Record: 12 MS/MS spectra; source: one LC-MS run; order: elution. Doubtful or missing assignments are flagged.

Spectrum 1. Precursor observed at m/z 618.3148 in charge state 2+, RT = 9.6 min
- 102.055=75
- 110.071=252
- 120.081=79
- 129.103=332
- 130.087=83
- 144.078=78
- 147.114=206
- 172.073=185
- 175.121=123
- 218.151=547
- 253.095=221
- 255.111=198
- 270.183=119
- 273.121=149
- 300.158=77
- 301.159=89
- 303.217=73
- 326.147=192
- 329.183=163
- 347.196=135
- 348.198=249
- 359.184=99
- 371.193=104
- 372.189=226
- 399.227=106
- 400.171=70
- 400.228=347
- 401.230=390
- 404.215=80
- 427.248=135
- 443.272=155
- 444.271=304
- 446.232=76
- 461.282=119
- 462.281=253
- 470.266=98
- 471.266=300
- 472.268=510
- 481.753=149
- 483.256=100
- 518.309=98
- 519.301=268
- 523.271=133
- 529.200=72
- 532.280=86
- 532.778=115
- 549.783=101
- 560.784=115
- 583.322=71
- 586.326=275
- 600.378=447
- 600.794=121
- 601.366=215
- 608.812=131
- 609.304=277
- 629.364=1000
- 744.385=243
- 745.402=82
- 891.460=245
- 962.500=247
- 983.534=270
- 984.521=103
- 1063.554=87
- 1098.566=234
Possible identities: {"NGTAFDPKQEK selected as M+1": "confident"}
Elemental formula: C53H83N15O19
Calculated mass: 1233.5990 Da
Explained intensity: 38%
Bond coverage: 8 of 10
Species: Methanococcus maripaludis
Interpreted peaks: y5 at 629.36, y1-18 at 129.10, p-17(2+) at 609.30, y8 at 962.50, y7 at 891.46, y6 at 744.39, y1 at 147.11, b3-18 at 255.11, b4-18 at 326.15, b2 at 172.07, y8(2+) at 481.75, b3 at 273.12, y9-18(2+) at 523.27, p-18(2+) at 608.81, y9(2+) 13C at 532.78, y10(2+) at 560.78, internal PKQE at 483.26, y9 at 1063.55, y9(2+) at 532.28, y1-17 at 130.09, y3 at 404.22, immonium F at 120.08, a2 at 144.08, y7(2+) at 446.23, immonium E at 102.06

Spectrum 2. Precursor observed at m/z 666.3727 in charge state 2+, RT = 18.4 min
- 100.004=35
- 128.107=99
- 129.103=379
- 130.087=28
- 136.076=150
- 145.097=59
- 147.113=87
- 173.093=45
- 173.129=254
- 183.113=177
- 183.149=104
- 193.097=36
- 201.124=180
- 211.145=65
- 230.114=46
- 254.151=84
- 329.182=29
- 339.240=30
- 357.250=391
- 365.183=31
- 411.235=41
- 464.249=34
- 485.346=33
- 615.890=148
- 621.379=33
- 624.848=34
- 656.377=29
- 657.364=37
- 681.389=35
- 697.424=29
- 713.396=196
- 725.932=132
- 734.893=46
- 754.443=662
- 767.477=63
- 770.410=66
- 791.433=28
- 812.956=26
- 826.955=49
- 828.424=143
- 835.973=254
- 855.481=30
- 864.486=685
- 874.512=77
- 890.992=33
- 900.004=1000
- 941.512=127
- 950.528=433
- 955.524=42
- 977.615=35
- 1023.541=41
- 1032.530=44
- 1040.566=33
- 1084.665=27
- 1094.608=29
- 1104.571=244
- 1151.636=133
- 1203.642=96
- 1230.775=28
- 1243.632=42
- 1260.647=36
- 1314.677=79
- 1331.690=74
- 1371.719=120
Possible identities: {"KVYIN[+0.9840]GPVGVER": "fairly confident"}
Elemental formula: C60H98N16O18
Calculated mass: 1330.7245 Da
Explained intensity: 14%
Bond coverage: 6 of 11
Species: Methanococcus maripaludis
Interpreted peaks: y10 at 1104.57, y7 at 713.40, immonium Y at 136.08, y8 at 828.42, y9 at 941.51, y11 at 1203.64, b2-17 at 211.15, p-18(2+) at 657.36, y6 at 656.38

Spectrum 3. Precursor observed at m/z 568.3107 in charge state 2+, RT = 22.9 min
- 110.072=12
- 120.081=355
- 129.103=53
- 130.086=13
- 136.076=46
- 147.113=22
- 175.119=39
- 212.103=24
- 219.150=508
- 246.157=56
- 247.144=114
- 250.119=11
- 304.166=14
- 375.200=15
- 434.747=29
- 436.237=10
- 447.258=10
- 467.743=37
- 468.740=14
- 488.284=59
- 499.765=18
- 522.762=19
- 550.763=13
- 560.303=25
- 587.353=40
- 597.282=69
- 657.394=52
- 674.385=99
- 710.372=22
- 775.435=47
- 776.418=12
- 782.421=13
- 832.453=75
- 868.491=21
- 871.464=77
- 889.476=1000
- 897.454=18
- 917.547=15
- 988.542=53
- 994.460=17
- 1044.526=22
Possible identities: {"FVGGTSVLEAR": "confident"}
Elemental formula: C50H82N14O16
Calculated mass: 1134.6033 Da
Explained intensity: 81%
Bond coverage: 10 of 10
Species: Methanococcus maripaludis
Interpreted peaks: y9 at 889.48, a2 at 219.15, immonium F at 120.08, b2 at 247.14, y6 at 674.39, y9-18 at 871.46, y8 at 832.45, y4 at 488.28, y2 at 246.16, y10 at 988.54, y7 at 775.44, y5 at 587.35, y1 at 175.12, y3 at 375.20, b3 at 304.17, y9-18(2+) at 436.24

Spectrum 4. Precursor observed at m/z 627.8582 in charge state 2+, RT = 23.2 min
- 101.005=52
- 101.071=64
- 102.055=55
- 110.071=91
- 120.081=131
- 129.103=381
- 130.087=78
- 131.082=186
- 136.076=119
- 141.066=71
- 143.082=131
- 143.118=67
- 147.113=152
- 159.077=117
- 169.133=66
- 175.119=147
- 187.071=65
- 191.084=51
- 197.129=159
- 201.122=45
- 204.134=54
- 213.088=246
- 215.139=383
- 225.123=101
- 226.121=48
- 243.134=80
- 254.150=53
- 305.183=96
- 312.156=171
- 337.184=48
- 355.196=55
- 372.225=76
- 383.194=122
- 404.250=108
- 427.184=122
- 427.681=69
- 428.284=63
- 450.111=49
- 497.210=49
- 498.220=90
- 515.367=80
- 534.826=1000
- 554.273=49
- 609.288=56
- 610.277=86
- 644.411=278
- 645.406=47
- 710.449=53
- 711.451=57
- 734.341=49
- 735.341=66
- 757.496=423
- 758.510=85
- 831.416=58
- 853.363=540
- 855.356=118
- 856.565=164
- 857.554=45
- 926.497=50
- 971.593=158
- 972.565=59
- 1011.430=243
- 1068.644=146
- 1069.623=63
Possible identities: {"ADPDVIEVVK[+14.0157]R": "fairly confident"}
Elemental formula: C55H95N15O18
Calculated mass: 1253.6980 Da
Explained intensity: 36%
Bond coverage: 7 of 10
Species: Methanococcus maripaludis
Interpreted peaks: y9(2+) at 534.83, y6 at 757.50, y5 at 644.41, internal PDV at 312.16, y7 at 856.57, y8 at 971.59, y1 at 175.12, y9 at 1068.64, internal DPDV at 427.18, a2 at 159.08, b5 at 498.22, y4 at 515.37, b2 at 187.07, immonium E at 102.06

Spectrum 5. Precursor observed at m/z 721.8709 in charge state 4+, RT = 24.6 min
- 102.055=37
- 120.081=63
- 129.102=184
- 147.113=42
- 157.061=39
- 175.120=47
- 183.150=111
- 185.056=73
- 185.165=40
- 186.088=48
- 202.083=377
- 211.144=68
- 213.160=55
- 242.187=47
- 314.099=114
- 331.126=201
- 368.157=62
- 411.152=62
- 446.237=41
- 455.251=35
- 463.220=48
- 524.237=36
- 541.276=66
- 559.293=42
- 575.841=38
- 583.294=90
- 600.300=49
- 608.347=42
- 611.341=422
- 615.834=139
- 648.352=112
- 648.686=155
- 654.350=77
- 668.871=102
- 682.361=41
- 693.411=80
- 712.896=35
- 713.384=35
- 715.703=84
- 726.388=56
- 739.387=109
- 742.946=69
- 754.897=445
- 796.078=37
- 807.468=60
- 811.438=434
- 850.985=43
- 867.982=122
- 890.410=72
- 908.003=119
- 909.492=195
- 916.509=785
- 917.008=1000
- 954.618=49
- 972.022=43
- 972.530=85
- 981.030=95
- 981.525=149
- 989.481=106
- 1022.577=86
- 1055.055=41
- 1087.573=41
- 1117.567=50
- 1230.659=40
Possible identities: {"EAGQLFEFM[+15.9949]NSEVSSEKPKEAIIKR selected as M+1": "fairly confident"}
Elemental formula: C126H203N33O42S
Calculated mass: 2882.4484 Da
Explained intensity: 11%
Bond coverage: 9 of 24
Species: Methanococcus maripaludis
Interpreted peaks: y17(2+) at 981.53, y16(2+) at 908.00, y12(2+) at 693.41, y13(2+) at 742.95, immonium F at 120.08, b4-18 at 368.16, y14(2+) at 807.47, y8 at 954.62, y1 at 175.12, y15(2+) at 850.99, y18(2+) at 1055.06, a1 at 102.06

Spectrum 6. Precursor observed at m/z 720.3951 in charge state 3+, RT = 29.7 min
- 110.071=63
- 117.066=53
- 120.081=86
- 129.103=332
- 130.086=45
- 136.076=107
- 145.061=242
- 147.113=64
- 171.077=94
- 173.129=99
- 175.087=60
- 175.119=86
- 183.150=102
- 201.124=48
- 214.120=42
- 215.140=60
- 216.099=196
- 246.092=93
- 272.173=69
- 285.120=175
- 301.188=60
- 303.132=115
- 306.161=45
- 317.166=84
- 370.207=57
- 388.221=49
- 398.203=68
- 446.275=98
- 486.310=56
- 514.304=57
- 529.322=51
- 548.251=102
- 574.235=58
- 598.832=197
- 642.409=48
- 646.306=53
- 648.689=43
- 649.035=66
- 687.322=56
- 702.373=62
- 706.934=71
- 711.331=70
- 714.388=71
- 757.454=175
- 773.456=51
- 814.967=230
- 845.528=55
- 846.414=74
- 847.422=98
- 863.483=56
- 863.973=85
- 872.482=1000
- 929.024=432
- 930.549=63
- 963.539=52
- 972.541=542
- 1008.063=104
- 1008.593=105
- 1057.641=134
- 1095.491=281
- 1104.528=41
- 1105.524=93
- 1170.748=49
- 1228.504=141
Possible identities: {"SGASIDDTELIKGVLVDK[+14.0157]ER": "tentative", "SGASIDDTELIKGVLVDKE[+14.0157]R": "doubtful"}
These differ only in where the modification sits.
Interpreted peaks (best match): y15(2+) at 872.48, y17(2+) at 972.54, y16(2+) at 929.02, b2 at 145.06, y14(2+) at 814.97, b3 at 216.10, y13(2+) at 757.45, b4-18 at 285.12, y9 at 1057.64, b4 at 303.13, y18(2+) at 1008.06, internal SI-28 at 173.13, y3 at 446.28, y1 at 175.12, y15-17(2+) at 863.97, p-18(3+) at 714.39, y12(2+) at 706.93, b5-18 at 398.20, y15-18(2+) at 863.48, a2 at 117.07, y17-18(2+) at 963.54, y6 at 773.46, y9(2+) at 529.32, internal SI at 201.12, y11(2+) at 642.41

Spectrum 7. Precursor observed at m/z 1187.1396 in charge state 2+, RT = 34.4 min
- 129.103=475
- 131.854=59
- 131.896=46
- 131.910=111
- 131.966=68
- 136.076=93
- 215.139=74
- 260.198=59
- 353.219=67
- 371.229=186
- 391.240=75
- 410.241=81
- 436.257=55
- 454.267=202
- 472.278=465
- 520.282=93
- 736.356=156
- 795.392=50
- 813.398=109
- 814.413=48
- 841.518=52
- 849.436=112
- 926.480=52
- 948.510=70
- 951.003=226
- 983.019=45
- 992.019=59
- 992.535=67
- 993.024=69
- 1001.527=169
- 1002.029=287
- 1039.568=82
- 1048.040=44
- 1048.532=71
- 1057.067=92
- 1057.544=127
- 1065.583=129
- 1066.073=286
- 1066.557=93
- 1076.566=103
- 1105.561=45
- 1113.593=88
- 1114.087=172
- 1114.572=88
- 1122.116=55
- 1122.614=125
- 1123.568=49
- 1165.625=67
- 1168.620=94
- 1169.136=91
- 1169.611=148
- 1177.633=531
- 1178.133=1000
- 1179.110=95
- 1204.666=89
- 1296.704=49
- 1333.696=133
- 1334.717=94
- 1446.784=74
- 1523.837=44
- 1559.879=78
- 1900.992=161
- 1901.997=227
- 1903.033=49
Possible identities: {"EIKTPEDLIEKQVLSEEMIK selected as M+1": "confident"}
Elemental formula: C104H178N24O36S
Calculated mass: 2371.2556 Da
Explained intensity: 77%
Bond coverage: 16 of 19
Species: Methanococcus maripaludis
Interpreted peaks: p-17(2+) at 1178.13, p-18(2+) at 1177.63, y1-18 at 129.10, b4 at 472.28, y17(2+) 13C at 1002.03, y16 13C at 1902.00, y16(2+) at 951.00, b4-18 at 454.27, b3 at 371.23, b19(2+) 13C at 1114.09, y17(2+) at 1001.53, y16 at 1900.99, y6 at 736.36, y11 at 1333.70, y18(2+) at 1065.58, y19(2+) 13C at 1122.61, y7 at 849.44, b7 at 813.40, y9 at 1076.57, b10 at 1168.62, y4 at 520.28, y18-17(2+) at 1057.07, y10 at 1204.67, b19(2+) at 1113.59, b9 at 1039.57, y13 at 1559.88, y3 at 391.24, a2 at 215.14, y12 at 1446.78, b18-17(2+) at 1048.53, y8 at 948.51, y17-17(2+) at 993.02, b3-18 at 353.22, y17-18(2+) at 992.54, y2 at 260.20, y19(2+) at 1122.12, b8 at 926.48, b7-18 at 795.39, b11 at 1296.70, b17-17(2+) at 983.02, b13 at 1523.84, b18-18(2+) at 1048.04

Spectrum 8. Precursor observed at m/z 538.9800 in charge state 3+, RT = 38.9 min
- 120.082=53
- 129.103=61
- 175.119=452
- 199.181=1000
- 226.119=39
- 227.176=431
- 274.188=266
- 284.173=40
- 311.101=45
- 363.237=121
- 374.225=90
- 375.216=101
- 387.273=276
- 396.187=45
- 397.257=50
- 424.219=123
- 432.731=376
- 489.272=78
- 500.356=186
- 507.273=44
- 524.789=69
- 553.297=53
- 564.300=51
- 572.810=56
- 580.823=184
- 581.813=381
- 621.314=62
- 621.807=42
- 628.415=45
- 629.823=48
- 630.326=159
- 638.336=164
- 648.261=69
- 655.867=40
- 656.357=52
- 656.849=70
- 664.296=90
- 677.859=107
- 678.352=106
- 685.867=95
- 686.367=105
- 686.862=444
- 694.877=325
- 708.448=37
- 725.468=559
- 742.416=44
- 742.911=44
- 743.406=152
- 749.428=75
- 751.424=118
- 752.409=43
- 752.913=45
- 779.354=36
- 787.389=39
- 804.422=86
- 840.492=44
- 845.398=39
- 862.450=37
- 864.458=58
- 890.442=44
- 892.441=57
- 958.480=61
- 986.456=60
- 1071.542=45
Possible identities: {"LLLDGGAIDPQLIVR with a sodium ion in place of a proton (+21.982 Da); the site is not settled": "fairly confident"}
Species: Methanococcus maripaludis
Interpreted peaks: a2 at 199.18, y6 at 725.47, y1 at 175.12, b2 at 227.18, y13(2+) at 694.88, y3 at 387.27, y2 at 274.19, y4 at 500.36, y11(2+) at 580.82, y12(2+) at 638.34, y6(2+) at 363.24, y14(2+) at 751.42, y13-17(2+) at 686.37, y13-18(2+) at 685.87, y12-17(2+) at 629.82, y5 at 628.42, y14-17(2+) at 742.91, y14-18(2+) at 742.42, internal PQ at 226.12, y6-17 at 708.45

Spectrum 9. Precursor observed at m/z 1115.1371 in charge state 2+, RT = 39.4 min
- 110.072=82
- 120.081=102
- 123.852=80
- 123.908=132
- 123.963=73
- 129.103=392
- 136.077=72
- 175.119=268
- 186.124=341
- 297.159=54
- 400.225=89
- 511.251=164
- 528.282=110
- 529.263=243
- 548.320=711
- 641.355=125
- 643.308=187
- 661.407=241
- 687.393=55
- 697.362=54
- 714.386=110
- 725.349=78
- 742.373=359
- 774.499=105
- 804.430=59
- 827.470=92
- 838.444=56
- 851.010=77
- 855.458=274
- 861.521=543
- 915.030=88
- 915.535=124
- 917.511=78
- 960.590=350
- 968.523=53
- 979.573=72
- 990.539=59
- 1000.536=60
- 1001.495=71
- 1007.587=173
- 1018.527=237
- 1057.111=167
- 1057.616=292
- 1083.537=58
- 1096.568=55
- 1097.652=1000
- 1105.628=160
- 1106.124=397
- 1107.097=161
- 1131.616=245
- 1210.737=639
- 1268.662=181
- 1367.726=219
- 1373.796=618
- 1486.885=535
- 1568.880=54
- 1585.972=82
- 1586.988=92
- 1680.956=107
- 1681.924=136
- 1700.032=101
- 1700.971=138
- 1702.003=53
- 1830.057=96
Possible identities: {"DVGKENVLYIHVSLLPYIR selected as M+1": "confident"}
Elemental formula: C104H166N26O28
Calculated mass: 2227.2365 Da
Explained intensity: 80%
Bond coverage: 15 of 18
Species: Methanococcus maripaludis
Interpreted peaks: y9 at 1097.65, y4 at 548.32, y10 at 1210.74, y11 at 1373.80, y7 at 861.52, y12 at 1486.89, p-17(2+) at 1106.12, b7 at 742.37, y8 at 960.59, internal GK at 186.12, y18(2+) 13C at 1057.62, b8 at 855.46, y1 at 175.12, b10 at 1131.62, b5 at 529.26, y5 at 661.41, b9 at 1018.53, b12 at 1367.73, b6 at 643.31, b11 at 1268.66, y17(2+) at 1007.59, y18(2+) at 1057.11, b5-18 at 511.25, p-18(2+) at 1105.63, y15(2+) 13C at 915.54, a7 at 714.39, b15 at 1680.96, y6 at 774.50, y13 13C at 1586.99, a8 at 827.47, b4 at 400.23, y15(2+) at 915.03, y13 at 1585.97, immonium H at 110.07, b7-17 at 725.35, immonium Y at 136.08, b9-17 at 1001.50, b8-17 at 838.44, y11(2+) at 687.39

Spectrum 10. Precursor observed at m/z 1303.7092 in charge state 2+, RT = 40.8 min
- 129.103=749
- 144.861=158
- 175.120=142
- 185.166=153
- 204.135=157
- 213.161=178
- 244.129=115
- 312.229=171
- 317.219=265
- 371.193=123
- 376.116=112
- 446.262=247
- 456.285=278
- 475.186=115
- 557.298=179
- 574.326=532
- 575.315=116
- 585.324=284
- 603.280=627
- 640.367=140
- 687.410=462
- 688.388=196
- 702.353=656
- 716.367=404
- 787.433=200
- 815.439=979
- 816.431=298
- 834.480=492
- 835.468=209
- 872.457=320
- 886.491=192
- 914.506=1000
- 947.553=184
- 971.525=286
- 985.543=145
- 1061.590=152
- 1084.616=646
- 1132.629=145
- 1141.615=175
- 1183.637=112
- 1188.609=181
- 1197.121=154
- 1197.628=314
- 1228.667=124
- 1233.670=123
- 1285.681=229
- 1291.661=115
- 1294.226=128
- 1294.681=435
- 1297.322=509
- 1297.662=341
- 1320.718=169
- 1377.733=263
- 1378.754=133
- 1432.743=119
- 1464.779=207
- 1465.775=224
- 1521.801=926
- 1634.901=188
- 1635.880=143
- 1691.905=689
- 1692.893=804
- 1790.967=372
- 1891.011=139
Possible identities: {"LVKDEMVVGLGSGSTANLFIQELGK selected as M+1": "confident"}
Elemental formula: C115H193N29O37S
Calculated mass: 2604.3833 Da
Explained intensity: 68%
Bond coverage: 21 of 24
Species: Methanococcus maripaludis
Interpreted peaks: b8 at 914.51, b7 at 815.44, y15 at 1521.80, y1-18 at 129.10, y17 at 1691.91, b10 at 1084.62, y5 at 574.33, y7 at 834.48, y6 at 687.41, p-17(2+) at 1294.68, b6 at 716.37, y18 at 1790.97, y23(2+) 13C at 1197.63, b9 at 971.53, b5 at 585.32, b4 at 456.29, y3 at 317.22, y13 at 1377.73, y4 at 446.26, b13 at 1285.68, y14 13C at 1465.78, y14 at 1464.78, y16 at 1634.90, y8 at 947.55, y23-17(2+) at 1188.61, y5-17 at 557.30, b2 at 213.16, b11 at 1141.62, y12 at 1320.72, y2 at 204.14, y23(2+) at 1197.12, a2 at 185.17, y9 at 1061.59, y10 at 1132.63, b12 at 1228.67, y11 at 1233.67, internal IQE at 371.19, internal DEMV at 475.19, internal KD at 244.13, internal DEM at 376.12

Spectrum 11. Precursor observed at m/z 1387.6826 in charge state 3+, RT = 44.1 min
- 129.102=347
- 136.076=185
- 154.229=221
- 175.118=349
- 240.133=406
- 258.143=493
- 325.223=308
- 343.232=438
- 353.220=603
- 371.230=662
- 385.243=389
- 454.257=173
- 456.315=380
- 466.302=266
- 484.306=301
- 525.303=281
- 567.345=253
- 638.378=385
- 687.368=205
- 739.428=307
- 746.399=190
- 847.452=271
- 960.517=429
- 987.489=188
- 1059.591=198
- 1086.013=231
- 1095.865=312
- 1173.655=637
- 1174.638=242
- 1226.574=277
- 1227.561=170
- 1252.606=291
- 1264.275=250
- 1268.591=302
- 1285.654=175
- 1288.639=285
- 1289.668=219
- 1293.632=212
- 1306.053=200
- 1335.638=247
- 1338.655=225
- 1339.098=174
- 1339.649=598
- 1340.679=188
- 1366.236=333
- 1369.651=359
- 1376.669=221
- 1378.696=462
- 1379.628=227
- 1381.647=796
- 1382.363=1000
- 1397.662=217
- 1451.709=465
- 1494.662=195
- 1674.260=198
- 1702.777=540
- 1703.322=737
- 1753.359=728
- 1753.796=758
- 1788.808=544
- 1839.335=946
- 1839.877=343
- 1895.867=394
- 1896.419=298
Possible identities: no peptide assigned

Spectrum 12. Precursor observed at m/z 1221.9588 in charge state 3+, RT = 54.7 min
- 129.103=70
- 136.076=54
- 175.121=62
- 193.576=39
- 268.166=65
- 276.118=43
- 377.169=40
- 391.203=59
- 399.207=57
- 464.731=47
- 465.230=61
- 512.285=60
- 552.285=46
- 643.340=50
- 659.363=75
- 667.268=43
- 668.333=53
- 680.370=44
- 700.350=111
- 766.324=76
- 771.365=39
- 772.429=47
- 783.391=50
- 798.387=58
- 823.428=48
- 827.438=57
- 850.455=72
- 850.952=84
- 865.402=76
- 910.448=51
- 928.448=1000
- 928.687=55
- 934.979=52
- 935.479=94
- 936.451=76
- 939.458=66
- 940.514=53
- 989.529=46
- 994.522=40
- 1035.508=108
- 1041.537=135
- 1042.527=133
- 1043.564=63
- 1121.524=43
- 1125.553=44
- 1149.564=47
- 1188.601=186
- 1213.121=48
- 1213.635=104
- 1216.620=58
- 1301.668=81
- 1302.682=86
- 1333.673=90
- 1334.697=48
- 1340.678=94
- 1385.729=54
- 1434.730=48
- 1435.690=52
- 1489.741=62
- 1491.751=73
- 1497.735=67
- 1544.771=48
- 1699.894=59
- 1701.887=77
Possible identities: {"VTSEYGEVAVNAITTDQP[+15.9949]APLGMIFIPMGPWANR selected as M+2": "fairly confident"}
Elemental formula: C164H253N41O50S2
Calculated mass: 3660.7956 Da
Explained intensity: 57%
Bond coverage: 16 of 33
Species: Methanococcus maripaludis
Interpreted peaks: y8 at 928.45, y10 at 1188.60, y9 at 1041.54, y6 at 700.35, b10 at 1035.51, b13 at 1333.67, y11 13C at 1302.68, y15(2+) 13C at 850.95, y11 at 1301.67, b7 at 766.32, b8 at 865.40, b9 at 936.45, internal PLGMIF at 659.36, y15(2+) at 850.46, internal PLG at 268.17, y1 at 175.12, y13 at 1489.74, y8(2+) 13C at 465.23, y15 at 1699.89, internal PLGM at 399.21, immonium Y at 136.08, y5 at 643.34, y22-17(2+) at 1213.12, b14 at 1434.73, y8(2+) at 464.73, b11 at 1149.56

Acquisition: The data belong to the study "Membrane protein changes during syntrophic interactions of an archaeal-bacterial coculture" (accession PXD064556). The study's record names Nitratidesulfovibrio vulgaris str. Hildenborough and Methanococcus maripaludis S2. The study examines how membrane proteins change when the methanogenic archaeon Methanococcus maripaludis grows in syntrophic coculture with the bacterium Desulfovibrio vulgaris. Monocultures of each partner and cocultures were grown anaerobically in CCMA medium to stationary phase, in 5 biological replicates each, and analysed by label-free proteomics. Sample details: treatment: monoculture; material: whole cells; medium: CCMA medium, anaerobic, 37 °C; time: stationary phase. Enzyme used for proteolysis: trypsin. Which instrument and fragmentation? Orbitrap Exploris 480 and HCD.